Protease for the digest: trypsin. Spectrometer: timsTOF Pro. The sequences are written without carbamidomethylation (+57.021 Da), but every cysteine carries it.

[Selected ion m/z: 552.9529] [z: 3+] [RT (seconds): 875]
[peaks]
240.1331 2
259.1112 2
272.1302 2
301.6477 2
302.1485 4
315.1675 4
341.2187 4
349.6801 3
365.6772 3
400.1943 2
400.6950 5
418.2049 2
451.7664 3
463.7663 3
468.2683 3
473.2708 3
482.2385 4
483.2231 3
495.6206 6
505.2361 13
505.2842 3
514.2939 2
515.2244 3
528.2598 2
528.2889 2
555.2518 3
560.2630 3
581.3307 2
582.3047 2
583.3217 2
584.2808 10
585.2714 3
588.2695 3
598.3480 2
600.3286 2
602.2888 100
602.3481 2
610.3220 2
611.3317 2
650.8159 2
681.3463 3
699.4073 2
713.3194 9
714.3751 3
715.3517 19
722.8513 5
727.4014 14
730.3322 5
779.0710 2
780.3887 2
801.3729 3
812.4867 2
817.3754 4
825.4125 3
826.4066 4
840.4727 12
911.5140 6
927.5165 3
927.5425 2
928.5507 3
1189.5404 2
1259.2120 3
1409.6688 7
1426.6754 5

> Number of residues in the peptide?
Residue count: 14.

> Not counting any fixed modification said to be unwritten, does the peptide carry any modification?
None to report.

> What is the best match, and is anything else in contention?
1) LVQKEEISQPSENR | confident

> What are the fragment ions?
418.2049 y3 +ENR, 505.2361 y4 +S, 602.2888 y5 +P, 301.6477 y5 2+, 365.6772 y6 2+ +Q, 817.3754 y7 +S, 722.8513 y12 2+, 482.2385 y12 3+, 341.2187 b3 +LVQ, 598.3480 b5 +KE, 727.4014 b6 +E, 840.4727 b7 +I, 927.5165 b8 +S, 528.2889 b9 2+ +Q, 272.1302 y2-NH3, 400.1943 y3-H2O, 584.2808 y5-H2O, 713.3194 y6-NH3, 1426.6754 y12-H2O, 581.3307 b5-NH3, 611.3317 b11-H2O 2+, 699.4073 a6, 812.4867 a7